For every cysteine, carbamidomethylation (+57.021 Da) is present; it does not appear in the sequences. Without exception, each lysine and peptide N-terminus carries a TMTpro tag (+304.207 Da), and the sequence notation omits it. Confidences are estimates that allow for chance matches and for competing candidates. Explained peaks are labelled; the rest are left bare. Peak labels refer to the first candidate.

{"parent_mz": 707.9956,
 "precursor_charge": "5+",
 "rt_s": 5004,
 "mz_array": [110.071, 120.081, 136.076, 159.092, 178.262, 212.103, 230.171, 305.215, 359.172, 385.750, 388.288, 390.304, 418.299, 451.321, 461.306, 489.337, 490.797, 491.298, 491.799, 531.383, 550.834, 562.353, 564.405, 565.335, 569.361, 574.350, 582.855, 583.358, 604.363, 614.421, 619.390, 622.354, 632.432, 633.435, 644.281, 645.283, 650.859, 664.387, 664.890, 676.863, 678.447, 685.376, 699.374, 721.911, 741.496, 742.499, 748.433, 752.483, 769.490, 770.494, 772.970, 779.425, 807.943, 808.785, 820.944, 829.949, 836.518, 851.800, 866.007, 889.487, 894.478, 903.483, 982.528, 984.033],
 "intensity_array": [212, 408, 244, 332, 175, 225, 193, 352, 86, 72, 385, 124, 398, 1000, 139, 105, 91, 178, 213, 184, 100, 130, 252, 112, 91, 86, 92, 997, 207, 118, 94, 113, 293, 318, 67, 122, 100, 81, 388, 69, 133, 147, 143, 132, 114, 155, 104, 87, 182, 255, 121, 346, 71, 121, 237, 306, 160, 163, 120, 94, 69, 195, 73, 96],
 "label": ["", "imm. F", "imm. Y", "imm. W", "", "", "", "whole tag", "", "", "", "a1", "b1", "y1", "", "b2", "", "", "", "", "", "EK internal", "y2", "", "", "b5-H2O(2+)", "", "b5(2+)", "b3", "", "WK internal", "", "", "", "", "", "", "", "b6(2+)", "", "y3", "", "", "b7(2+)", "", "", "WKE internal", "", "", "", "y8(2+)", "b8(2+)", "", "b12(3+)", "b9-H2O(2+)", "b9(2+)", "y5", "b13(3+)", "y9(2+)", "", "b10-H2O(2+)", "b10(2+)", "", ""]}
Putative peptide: IADEKYNDTFWKEFGTNIK (high, 99%)
Chemical formula: C139[13C]28H255N29[15N]8O45 | Share of listed intensity explained: 58% | Cleavages seen: 16 of 18 | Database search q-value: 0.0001 | From protein: Endoplasmin (Hsp90b1, P08113) | Protein positions: 475-493 | Organism: Mus musculus | Measured neutral mass: 3534.942 Da

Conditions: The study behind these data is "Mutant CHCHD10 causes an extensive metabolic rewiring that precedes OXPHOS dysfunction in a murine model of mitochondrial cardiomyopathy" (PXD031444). Sample: Mus musculus. Recorded for this sample: material: heart. Protease for the digest: trypsin. Note that the data were acquired on Orbitrap Fusion Lumos with HCD fragmentation.